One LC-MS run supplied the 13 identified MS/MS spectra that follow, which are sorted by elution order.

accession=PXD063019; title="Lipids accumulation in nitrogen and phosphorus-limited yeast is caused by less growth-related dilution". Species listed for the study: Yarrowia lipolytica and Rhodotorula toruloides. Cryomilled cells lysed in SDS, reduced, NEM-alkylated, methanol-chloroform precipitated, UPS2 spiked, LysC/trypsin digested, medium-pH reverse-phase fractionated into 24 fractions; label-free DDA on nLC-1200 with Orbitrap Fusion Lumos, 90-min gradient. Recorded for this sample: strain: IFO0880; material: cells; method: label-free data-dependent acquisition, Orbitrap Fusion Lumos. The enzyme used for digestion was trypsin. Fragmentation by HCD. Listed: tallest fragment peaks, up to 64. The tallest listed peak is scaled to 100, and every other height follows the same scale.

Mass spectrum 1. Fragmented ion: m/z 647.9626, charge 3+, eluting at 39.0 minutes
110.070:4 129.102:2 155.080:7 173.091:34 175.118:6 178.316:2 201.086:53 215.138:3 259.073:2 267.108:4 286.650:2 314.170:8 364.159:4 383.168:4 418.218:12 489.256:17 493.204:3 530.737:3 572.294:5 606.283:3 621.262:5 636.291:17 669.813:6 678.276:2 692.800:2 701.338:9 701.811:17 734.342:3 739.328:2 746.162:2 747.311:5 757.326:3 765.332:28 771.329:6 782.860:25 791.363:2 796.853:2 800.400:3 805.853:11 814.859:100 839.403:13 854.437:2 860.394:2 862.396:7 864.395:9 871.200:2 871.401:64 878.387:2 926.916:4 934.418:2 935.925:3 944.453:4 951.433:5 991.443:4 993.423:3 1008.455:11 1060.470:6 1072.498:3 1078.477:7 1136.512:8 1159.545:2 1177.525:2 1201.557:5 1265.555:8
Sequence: AELPEHEQGSVEM[Oxidation]AGWR
Confidence in the match: near certain
Assigned peaks: 110.070 -> H immonium, 173.091 -> a2, 175.118 -> y1, 201.086 -> b2, 267.108 -> internal EH, 314.170 -> b3, 364.159 -> internal PEH, 383.168 -> y6++, 418.218 -> y3, 489.256 -> y4, 493.204 -> internal PEHE, 530.737 -> b10-H2O++, 572.294 -> y5-CH4SO, 621.262 -> internal PEHEQ, 636.291 -> y5, 669.813 -> y12-CH4SO++, 692.800 -> y12-H2O++, 701.338 -> y6-CH4SO, 701.811 -> y12++, 757.326 -> y13-H2O++, 765.332 -> y6, 782.860 -> y14-CH4SO++, 800.400 -> y7-CH4SO, 805.853 -> y14-H2O++, 814.859 -> y14++, 839.403 -> y15-CH4SO++, 862.396 -> y15-H2O++, 864.395 -> y7, 871.401 -> y15++, 926.916 -> y16-H2O++, 934.418 -> b8, 935.925 -> y16++, 944.453 -> y9-CH4SO, 951.433 -> y8, 991.443 -> b9, 1008.455 -> y9, 1060.470 -> b10-H2O, 1078.477 -> b10, 1136.512 -> y10, 1159.545 -> b11-H2O, 1201.557 -> y11-CH4SO, 1265.555 -> y11

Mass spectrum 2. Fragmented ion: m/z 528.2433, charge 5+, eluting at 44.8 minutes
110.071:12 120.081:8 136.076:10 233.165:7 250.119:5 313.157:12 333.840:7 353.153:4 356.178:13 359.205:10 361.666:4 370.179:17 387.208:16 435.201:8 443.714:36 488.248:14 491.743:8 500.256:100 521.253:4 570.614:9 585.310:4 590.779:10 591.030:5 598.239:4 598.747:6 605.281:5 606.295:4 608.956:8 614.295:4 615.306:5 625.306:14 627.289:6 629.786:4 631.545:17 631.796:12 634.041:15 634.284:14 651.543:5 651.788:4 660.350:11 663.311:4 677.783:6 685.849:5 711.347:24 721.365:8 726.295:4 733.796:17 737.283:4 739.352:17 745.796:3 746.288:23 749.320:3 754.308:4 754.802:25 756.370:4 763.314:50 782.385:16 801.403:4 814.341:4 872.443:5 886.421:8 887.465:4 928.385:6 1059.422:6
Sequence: NYRESYDMHASNGILFNHESPR
Confidence in the match: near certain
Assigned peaks: 110.071 -> H immonium, 120.081 -> F immonium, 136.076 -> Y immonium, 250.119 -> a2, 313.157 -> y5++, 333.840 -> y8+++, 359.205 -> y3, 361.666 -> y6-NH3++, 370.179 -> y6++, 435.201 -> y7-NH3++, 443.714 -> y7++, 488.248 -> y4, 491.743 -> y8-NH3++, 500.256 -> y8++, 570.614 -> y15+++, 585.310 -> y10++, 598.747 -> b9++, 608.956 -> y16+++, 625.306 -> y5, 663.311 -> y17+++, 677.783 -> b11++, 685.849 -> y12++, 721.365 -> y13++, 726.295 -> b12-NH3++, 739.352 -> y6, 754.308 -> b13-H2O++, 754.802 -> b13-NH3++, 763.314 -> b13++, 886.421 -> y7, 928.385 -> b7, 1059.422 -> b8

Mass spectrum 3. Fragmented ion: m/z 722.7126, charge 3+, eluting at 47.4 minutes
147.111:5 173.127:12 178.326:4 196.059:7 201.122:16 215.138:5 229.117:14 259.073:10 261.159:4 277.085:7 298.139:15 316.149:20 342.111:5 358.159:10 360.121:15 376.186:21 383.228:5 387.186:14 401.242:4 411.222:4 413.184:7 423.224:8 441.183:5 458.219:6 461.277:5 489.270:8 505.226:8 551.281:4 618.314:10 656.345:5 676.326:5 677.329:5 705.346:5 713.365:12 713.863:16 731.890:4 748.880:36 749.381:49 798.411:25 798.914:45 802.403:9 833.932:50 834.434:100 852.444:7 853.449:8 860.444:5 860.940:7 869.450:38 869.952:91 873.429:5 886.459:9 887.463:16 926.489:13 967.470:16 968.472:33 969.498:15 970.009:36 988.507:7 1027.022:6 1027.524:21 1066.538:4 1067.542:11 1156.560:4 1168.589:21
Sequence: IDSLAAVANRGPGAAGTGEVSPR
Confidence in the match: near certain
From protein: Putative Ser/Thr protein kinase (FGENESH: predicted gene_1.661, A0A0K3C8K2)
Assigned peaks: 201.122 -> a2, 229.117 -> b2, 298.139 -> b3-H2O, 316.149 -> b3, 387.186 -> internal DSLA, 411.222 -> b4-H2O, 656.345 -> y14++, 713.365 -> y15++, 713.863 -> y15++ isotope, 748.880 -> y16++, 749.381 -> y16++ isotope, 798.411 -> y17++, 798.914 -> y17++ isotope, 802.403 -> y8, 833.932 -> y18++, 834.434 -> y18++ isotope, 860.444 -> y19-H2O++, 860.940 -> y19-NH3++, 869.450 -> y19++, 1027.022 -> y22++

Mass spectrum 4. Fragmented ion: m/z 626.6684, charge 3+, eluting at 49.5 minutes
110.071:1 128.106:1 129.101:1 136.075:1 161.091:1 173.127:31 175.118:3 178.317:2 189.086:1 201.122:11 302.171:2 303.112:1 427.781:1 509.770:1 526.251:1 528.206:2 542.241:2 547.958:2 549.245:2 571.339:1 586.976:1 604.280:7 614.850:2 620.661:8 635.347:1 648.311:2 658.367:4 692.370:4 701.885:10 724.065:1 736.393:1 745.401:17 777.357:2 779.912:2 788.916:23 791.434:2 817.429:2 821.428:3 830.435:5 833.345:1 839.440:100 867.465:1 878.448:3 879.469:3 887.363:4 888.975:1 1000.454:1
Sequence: TVTSSSSSTGEISLPLRR
Confidence in the match: near certain
Assigned peaks: 161.091 -> internal TS-CO, 173.127 -> a2, 175.118 -> y1, 189.086 -> internal TS, 201.122 -> b2, 302.171 -> b3, 427.781 -> y7++, 571.339 -> y10++, 614.850 -> y11++, 620.661 -> parent-H2O+++, 658.367 -> y12++, 701.885 -> y13++, 736.393 -> y14-H2O++, 745.401 -> y14++, 779.912 -> y15-H2O++, 788.916 -> y15++, 830.435 -> y16-H2O++, 839.440 -> y16++, 888.975 -> y17++

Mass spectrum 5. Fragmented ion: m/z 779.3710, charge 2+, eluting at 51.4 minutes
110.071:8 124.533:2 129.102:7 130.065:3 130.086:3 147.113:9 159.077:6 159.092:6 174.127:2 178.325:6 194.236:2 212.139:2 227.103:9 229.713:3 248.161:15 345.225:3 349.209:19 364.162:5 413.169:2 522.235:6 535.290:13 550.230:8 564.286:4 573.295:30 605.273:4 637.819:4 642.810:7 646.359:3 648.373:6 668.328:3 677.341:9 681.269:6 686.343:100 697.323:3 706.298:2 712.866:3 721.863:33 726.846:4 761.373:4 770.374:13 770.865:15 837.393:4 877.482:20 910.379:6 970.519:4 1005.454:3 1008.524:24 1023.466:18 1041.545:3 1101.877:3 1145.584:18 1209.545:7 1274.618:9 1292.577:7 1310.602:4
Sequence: DAPEHMTQLWTTK
Confidence in the match: near certain
Assigned peaks: 110.071 -> H immonium, 129.102 -> y1-H2O, 130.086 -> y1-NH3, 147.113 -> y1, 159.077 -> a2, 159.092 -> W immonium, 227.103 -> internal PE, 248.161 -> y2, 349.209 -> y3, 364.162 -> internal PEH, 413.169 -> b4, 522.235 -> a5, 535.290 -> y4, 550.230 -> b5, 564.286 -> y9-H2O++, 573.295 -> y9++, 605.273 -> b10++, 637.819 -> y10++, 648.373 -> y5, 677.341 -> y11-H2O++, 681.269 -> b6, 686.343 -> y11++, 697.323 -> b12-H2O++, 712.866 -> y12-H2O++, 721.863 -> y12++, 770.374 -> parent-H2O++, 770.865 -> parent-NH3++, 877.482 -> y7, 910.379 -> b8, 1005.454 -> b9-H2O, 1008.524 -> y8, 1023.466 -> b9, 1145.584 -> y9, 1209.545 -> b10, 1274.618 -> y10, 1292.577 -> b11-H2O, 1310.602 -> b11

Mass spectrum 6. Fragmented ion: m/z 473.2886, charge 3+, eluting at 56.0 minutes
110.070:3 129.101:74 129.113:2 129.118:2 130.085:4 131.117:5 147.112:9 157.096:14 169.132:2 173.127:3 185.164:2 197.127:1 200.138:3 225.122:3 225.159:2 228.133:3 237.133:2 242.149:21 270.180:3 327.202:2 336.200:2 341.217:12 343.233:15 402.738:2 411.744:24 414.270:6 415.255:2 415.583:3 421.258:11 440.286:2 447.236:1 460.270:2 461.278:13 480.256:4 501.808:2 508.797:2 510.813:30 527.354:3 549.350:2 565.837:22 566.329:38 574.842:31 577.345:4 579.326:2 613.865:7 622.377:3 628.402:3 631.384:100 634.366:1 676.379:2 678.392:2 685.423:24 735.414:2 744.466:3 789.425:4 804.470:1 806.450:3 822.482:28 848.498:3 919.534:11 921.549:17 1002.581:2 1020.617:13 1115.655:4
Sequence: GVLQVVHGTIAPVK
Confidence in the match: near certain
Assigned peaks: 110.070 -> H immonium, 129.101 -> a2, 130.085 -> y1-NH3, 147.112 -> y1, 157.096 -> b2, 169.132 -> internal PV-CO, 197.127 -> internal PV, 200.138 -> internal QV-CO, 228.133 -> internal QV, 237.133 -> internal VH, 242.149 -> internal LQ, 270.180 -> b3, 327.202 -> internal QVV, 336.200 -> internal VVH, 341.217 -> internal VLQ, 343.233 -> y3, 402.738 -> y8-H2O++, 411.744 -> y8++, 414.270 -> y4, 421.258 -> y12+++, 440.286 -> internal VLQV, 461.278 -> y9++, 501.808 -> y10-H2O++, 510.813 -> y10++, 527.354 -> y5, 565.837 -> y11-H2O++, 566.329 -> y11-NH3++, 574.842 -> y11++, 622.377 -> y12-H2O++, 628.402 -> y6, 631.384 -> y12++, 685.423 -> y7, 804.470 -> y8-H2O, 822.482 -> y8, 921.549 -> y9, 1020.617 -> y10

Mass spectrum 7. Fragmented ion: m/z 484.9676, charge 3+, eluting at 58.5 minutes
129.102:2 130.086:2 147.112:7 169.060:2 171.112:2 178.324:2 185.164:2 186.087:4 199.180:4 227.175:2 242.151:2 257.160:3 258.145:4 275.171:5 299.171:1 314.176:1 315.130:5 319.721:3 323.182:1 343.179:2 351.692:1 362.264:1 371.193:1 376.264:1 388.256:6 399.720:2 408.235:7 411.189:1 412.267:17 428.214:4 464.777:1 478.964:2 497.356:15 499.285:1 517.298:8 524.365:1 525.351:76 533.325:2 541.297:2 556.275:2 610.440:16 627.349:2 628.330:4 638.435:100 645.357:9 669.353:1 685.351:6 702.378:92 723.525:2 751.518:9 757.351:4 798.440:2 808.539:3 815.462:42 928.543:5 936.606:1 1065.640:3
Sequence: RVVGILLGQELQK
Confidence in the match: near certain
Assigned peaks: 129.102 -> y1-H2O, 130.086 -> y1-NH3, 147.112 -> y1, 171.112 -> internal GI, 186.087 -> internal GQ, 199.180 -> internal IL-CO, 227.175 -> internal IL, 242.151 -> internal LQ, 257.160 -> y2-H2O, 258.145 -> y2-NH3, 275.171 -> y2, 299.171 -> internal LGQ, 314.176 -> y5-H2O++, 315.130 -> internal GQE, 319.721 -> b6++, 323.182 -> y5++, 343.179 -> y6-NH3++, 351.692 -> y6++, 371.193 -> internal QEL, 376.264 -> b7++, 388.256 -> y3, 399.720 -> y7-NH3++, 408.235 -> y7++, 412.267 -> b4, 428.214 -> internal LGQE, 464.777 -> y8++, 478.964 -> parent-H2O+++, 497.356 -> a5, 499.285 -> y4-H2O, 517.298 -> y4, 525.351 -> b5, 533.325 -> b10++, 610.440 -> a6, 627.349 -> y5-H2O, 628.330 -> y5-NH3, 638.435 -> b6, 645.357 -> y5, 685.351 -> y6-NH3, 702.378 -> y6, 723.525 -> a7, 751.518 -> b7, 798.440 -> y7-NH3, 808.539 -> b8, 815.462 -> y7, 928.543 -> y8, 936.606 -> b9, 1065.640 -> b10

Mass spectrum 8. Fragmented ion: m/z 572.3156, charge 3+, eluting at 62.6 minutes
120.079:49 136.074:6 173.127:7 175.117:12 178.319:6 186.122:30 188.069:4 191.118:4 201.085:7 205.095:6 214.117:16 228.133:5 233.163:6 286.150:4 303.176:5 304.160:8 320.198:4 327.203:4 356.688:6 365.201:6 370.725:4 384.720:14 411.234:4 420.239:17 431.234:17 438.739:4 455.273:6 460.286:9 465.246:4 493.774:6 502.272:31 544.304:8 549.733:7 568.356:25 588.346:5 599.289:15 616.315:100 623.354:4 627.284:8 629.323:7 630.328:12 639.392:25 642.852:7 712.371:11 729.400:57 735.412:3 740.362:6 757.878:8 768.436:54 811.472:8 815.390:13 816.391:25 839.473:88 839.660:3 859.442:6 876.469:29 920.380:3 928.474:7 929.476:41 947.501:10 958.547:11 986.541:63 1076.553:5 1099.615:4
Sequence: RQLGLAEAFLNAQQR
Confidence in the match: near certain
From protein: Uracil-DNA glycosylase (UNG1, A0A061B9F8)
Assigned peaks: 120.079 -> F immonium, 175.117 -> y1, 191.118 -> b3-NH3++, 201.085 -> internal AE, 228.133 -> internal LN, 286.150 -> y2-NH3, 303.176 -> y2, 320.198 -> b6++, 356.688 -> y6-NH3++, 365.201 -> y6++, 384.720 -> b7++, 411.234 -> b8-H2O++, 420.239 -> b8++, 431.234 -> y3, 438.739 -> y7++, 455.273 -> b4, 493.774 -> b9++, 502.272 -> y4, 568.356 -> b5, 599.289 -> y5-NH3, 616.315 -> y5, 639.392 -> b6, 642.852 -> b12++, 712.371 -> y6-NH3, 729.400 -> y6, 768.436 -> b7, 811.472 -> a8, 839.473 -> b8, 859.442 -> y7-NH3, 876.469 -> y7, 947.501 -> y8, 958.547 -> a9, 986.541 -> b9, 1076.553 -> y9, 1099.615 -> b10

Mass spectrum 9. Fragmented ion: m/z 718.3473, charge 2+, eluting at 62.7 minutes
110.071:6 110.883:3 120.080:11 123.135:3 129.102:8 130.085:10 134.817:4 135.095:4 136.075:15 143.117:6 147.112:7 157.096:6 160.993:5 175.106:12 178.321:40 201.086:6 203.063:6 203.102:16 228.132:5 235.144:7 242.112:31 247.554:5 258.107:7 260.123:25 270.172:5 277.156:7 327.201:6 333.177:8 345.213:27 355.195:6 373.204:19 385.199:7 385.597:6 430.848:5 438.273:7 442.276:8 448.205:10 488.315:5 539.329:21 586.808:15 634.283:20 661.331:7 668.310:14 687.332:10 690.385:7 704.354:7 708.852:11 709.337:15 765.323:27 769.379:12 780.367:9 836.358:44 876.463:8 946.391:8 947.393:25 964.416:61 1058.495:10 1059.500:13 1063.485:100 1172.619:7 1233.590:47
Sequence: TTGIVQAMWDGEK
Confidence in the match: near certain
Assigned peaks: 129.102 -> y1-H2O, 130.085 -> y1-NH3, 147.112 -> y1, 175.106 -> a2, 203.102 -> b2, 228.132 -> internal VQ, 242.112 -> b3-H2O, 260.123 -> b3, 333.177 -> y3, 345.213 -> a4, 355.195 -> b4-H2O, 373.204 -> b4, 448.205 -> y4, 634.283 -> y5, 709.337 -> parent-H2O++, 765.323 -> y6, 836.358 -> y7, 947.393 -> y8-NH3, 964.416 -> y8, 1063.485 -> y9, 1233.590 -> y11

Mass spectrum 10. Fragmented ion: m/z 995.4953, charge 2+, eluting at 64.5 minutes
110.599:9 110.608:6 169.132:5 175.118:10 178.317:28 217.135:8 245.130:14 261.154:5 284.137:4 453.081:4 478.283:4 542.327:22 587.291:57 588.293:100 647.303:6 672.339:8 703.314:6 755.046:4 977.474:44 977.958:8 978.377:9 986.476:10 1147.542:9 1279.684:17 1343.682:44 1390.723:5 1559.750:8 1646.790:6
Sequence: LMVSSEPVSEELM[Oxidation]PIANK
Confidence in the match: very likely
Assigned peaks: 217.135 -> a2, 245.130 -> b2, 261.154 -> y2, 542.327 -> y5, 647.303 -> b6, 672.339 -> y12++, 986.476 -> parent-H2O++, 1279.684 -> y12-CH4SO, 1343.682 -> y12, 1559.750 -> y14, 1646.790 -> y15

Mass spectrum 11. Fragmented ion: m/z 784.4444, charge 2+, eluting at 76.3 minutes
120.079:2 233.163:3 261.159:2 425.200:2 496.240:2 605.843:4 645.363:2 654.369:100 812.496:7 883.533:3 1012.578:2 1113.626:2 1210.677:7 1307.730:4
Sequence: FLPPTEAPLSLVQR
Confidence in the match: very likely
From protein: Uncharacterized protein (FGENESH: predicted gene_6.138, A0A0K3CFR7)
Assigned peaks: 120.079 -> F immonium, 233.163 -> a2, 261.159 -> b2, 425.200 -> internal PPTE, 496.240 -> internal PPTEA, 605.843 -> y11++, 645.363 -> y12-H2O++, 654.369 -> y12++, 812.496 -> y7, 883.533 -> y8, 1012.578 -> y9, 1113.626 -> y10, 1210.677 -> y11, 1307.730 -> y12

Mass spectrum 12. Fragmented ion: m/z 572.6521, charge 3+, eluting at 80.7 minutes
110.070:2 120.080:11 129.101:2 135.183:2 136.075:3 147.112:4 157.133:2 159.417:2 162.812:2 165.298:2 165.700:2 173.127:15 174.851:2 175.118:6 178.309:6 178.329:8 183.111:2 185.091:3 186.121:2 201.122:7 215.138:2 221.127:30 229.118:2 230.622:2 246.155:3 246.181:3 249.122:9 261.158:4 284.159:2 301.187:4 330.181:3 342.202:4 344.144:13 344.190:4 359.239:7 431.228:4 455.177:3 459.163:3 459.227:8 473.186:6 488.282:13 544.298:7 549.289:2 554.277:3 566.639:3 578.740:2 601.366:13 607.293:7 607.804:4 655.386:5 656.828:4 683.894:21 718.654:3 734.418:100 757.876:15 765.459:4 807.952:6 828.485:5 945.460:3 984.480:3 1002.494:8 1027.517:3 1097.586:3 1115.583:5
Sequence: TFTGPRDLGGLLELAR
Confidence in the match: near certain
Assigned peaks: 120.080 -> F immonium, 175.118 -> y1, 201.122 -> internal DL-CO, 221.127 -> a2, 229.118 -> internal DL, 246.155 -> y2, 249.122 -> b2, 301.187 -> y5++, 359.239 -> y3, 488.282 -> y4, 549.289 -> b11-H2O++, 601.366 -> y5, 655.386 -> y12++, 683.894 -> y13++, 734.418 -> y14++, 807.952 -> y15++, 828.485 -> y8, 984.480 -> b10-H2O, 1002.494 -> b10, 1097.586 -> b11-H2O, 1115.583 -> b11

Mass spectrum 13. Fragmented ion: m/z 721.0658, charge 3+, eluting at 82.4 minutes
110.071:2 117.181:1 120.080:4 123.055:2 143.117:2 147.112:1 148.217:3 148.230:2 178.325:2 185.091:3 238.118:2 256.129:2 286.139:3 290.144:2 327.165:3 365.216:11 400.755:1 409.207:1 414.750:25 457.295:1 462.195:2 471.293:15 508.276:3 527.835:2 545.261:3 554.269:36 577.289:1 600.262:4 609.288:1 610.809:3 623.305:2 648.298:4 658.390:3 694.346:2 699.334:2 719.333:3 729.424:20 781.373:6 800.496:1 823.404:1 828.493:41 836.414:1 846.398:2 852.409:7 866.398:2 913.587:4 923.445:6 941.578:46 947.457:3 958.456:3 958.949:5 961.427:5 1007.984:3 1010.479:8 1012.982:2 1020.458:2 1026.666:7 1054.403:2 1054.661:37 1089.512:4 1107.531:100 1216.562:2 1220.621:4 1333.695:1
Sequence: RTVSTLAVLIPSAASADVFDK
Confidence in the match: near certain
Assigned peaks: 120.080 -> F immonium, 147.112 -> y1, 185.091 -> internal PS, 238.118 -> internal PSA-H2O, 256.129 -> internal PSA, 286.139 -> internal ADV, 327.165 -> internal PSAA, 365.216 -> b7++, 409.207 -> y3, 414.750 -> b8++, 471.293 -> b9++, 508.276 -> y4, 527.835 -> b10++, 545.261 -> y11-H2O++, 554.269 -> y11++, 610.809 -> y12++, 623.305 -> y5, 658.390 -> b6, 694.346 -> y6, 729.424 -> b7, 781.373 -> y7, 800.496 -> a8, 828.493 -> b8, 852.409 -> y8, 913.587 -> a9, 923.445 -> y9, 941.578 -> b9, 1010.479 -> y10, 1026.666 -> a10, 1054.661 -> b10, 1089.512 -> y11-H2O, 1107.531 -> y11, 1220.621 -> y12, 1333.695 -> y13
Likely also present: GHTAIVEDVAWHNLQEDVFASVGDDR/4 at m/z 720.84, with 290.144 -> y2, 462.195 -> y4, 648.298 -> y6, 719.333 -> y7, 866.398 -> y8